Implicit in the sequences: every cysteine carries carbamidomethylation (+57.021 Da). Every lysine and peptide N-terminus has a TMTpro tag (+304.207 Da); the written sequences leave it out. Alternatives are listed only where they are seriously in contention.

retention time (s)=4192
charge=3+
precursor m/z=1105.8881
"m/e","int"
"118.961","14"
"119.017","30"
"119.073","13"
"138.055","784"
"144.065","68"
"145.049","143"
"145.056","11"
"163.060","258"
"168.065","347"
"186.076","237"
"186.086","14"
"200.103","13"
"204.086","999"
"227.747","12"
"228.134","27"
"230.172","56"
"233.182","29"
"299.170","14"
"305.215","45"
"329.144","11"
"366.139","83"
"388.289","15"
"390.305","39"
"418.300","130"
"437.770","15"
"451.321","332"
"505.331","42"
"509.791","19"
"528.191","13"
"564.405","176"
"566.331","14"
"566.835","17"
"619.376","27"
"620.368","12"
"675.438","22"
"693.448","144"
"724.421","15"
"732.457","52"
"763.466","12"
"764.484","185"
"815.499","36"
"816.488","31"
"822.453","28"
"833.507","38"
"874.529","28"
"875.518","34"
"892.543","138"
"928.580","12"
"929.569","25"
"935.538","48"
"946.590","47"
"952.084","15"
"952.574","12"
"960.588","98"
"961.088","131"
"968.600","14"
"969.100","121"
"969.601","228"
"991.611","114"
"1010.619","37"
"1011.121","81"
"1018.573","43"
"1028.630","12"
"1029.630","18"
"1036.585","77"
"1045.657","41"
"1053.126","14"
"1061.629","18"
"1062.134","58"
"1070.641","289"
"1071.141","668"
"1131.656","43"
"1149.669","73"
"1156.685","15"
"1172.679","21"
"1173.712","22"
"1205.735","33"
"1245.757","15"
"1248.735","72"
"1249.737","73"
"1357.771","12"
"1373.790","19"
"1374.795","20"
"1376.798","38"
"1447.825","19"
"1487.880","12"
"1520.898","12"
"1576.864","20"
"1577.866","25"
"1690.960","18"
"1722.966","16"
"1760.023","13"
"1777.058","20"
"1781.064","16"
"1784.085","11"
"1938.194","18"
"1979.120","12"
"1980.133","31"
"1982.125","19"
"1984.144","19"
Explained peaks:
451.321 y1+
564.405 y2+
693.448 y3+
764.484 y4+
892.543 y5+
991.611 y6+
1205.735 y8+
418.300 b1+
505.331 b2+
619.376 b3+
732.457 b4+
833.507 b5+
946.590 b6+
1045.657 b7+
1173.712 b8+
1373.790 b10+
675.438 y3-H2O+
874.529 y5-H2O+
875.518 y5-NH3+
437.770 y5-H2O++
815.499 b5-H2O+
928.580 b6-H2O+
929.569 b6-NH3+
1028.630 b7-NH3+
1156.685 b8-NH3+
390.305 a1+
138.055 oxonium HexNAc fragment
144.065 oxonium HexNAc fragment
168.065 oxonium HexNAc-2H2O
186.076 oxonium HexNAc-H2O
204.086 oxonium HexNAc
366.139 oxonium HexHexNAc
528.191 oxonium Hex2HexNAc
969.100 Y0++
1070.641 Y1++
200.103 internal QA
228.134 internal NL
299.170 internal VQA
329.144 internal QAE
305.215 tag ion
969.601 Y0++ isotope
1071.141 Y1++ isotope
1374.795 b10+ isotope
Possible identities:
1. ISN(HexNAc2Hex6)LTIVQAEIK, probable, 90%
Formula: C127[13C]14H241N19[15N]4O65
Monoisotopic mass: 3314.6611 Da
Share of listed intensity explained: 74%
Stretches of unproven order: none

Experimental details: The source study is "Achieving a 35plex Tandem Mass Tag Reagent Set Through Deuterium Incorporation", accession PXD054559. The sample was taken from Homo sapiens. Recorded for this sample: material: cells. Proteins were digested with trypsin. Peptide fragmentation: HCD.